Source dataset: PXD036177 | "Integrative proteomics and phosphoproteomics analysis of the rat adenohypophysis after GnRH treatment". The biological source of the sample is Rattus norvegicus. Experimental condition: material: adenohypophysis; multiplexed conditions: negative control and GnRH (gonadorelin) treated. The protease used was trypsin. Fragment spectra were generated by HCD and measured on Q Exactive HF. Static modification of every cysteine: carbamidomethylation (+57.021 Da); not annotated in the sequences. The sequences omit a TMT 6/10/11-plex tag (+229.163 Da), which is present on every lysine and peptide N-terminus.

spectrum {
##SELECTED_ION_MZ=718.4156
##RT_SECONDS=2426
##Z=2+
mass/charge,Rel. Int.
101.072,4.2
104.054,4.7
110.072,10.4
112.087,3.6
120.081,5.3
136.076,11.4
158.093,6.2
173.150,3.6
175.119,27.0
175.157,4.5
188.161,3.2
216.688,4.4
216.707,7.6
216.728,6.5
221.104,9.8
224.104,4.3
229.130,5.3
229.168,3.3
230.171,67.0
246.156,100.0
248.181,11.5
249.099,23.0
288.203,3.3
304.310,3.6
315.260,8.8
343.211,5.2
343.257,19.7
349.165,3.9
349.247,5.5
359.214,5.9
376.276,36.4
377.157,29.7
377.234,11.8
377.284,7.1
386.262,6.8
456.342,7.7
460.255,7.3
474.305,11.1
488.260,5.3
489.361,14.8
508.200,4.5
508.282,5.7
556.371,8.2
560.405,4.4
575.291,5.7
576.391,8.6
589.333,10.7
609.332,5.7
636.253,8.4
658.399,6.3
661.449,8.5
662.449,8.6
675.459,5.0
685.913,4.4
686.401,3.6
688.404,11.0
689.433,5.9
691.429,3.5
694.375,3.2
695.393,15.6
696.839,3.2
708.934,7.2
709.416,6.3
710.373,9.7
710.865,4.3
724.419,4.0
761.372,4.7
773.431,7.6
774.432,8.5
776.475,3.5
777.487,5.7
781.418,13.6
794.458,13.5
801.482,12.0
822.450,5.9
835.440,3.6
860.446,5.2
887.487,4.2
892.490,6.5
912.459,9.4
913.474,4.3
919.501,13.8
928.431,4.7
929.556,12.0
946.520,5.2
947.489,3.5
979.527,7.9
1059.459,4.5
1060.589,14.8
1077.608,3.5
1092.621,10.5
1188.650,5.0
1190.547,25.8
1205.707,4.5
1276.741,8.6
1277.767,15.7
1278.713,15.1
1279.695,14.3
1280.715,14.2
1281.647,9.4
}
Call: EESWVSIK (confidence 90%)
Modifications: only the fixed ones
Formula: C60[13C]8H108N12[15N]2O19
Calculated mass: 1434.8124 Da
Precursor error: +2.9 ppm
Bonds covered: 7 of 7
Source protein: A-kinase anchor protein 12 (Akap12, Q5QD51)
Location: 784-791
Protein's organism: Rattus norvegicus
Residues the ladder does not order: none
Interpreted peaks: intact tag (230.17); b1 (359.21); y1 (376.28); a2 (460.26); b2 (488.26); y2 (489.36); b3 (575.29); y3 (576.39); y4 (675.46); p-H2O++ (709.42); b4 (761.37); b5 (860.45); y7-NH3 (1060.59); y7 (1077.61)
Probable co-eluting peptide: ILSDDTALK, 2+, precursor 717.44. Ions: b2 (456.34); b4 (658.40); y4 (661.45); b5 (773.43); y5 (776.48)